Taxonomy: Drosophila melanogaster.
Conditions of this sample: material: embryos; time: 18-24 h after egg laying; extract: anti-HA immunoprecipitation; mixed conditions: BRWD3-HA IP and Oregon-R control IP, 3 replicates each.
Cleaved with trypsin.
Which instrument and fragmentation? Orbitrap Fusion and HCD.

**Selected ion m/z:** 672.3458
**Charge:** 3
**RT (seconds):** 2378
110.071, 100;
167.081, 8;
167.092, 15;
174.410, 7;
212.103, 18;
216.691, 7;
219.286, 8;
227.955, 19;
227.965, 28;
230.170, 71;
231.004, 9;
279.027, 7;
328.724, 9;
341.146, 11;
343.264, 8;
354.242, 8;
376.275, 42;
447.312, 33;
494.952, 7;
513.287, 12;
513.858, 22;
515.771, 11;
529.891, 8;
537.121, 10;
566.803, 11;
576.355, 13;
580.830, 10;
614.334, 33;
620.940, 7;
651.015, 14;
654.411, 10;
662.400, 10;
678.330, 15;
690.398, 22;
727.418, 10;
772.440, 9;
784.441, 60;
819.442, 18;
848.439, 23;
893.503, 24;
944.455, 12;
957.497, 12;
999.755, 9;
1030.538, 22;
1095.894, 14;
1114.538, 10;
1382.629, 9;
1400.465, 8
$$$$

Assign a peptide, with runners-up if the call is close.
- [TMT6plex]-AM[Oxidation]ETLGHPNENEAK[TMT6plex] (confidence 99%)

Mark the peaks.
110.07 is imm H, 230.17 is cleaved tag, 341.15 is internal PNE, 376.28 is y1, 447.31 is y2, 513.29 is b3-CH4SO, 515.77 is y7^2+, 576.36 is y3, 614.33 is b4-CH4SO, 651.02 is parent-CH4SO^3+, 678.33 is b4, 690.40 is y4, 727.42 is b5-CH4SO, 784.44 is b6-CH4SO, 819.44 is y5, 848.44 is b6, 1030.54 is y7

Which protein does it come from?
DNA topoisomerase 3-beta (Top3beta, O96651), residues 162 to 175.

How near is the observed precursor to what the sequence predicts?
Against the calculated m/z of 672.3471, the error is -2.0 ppm.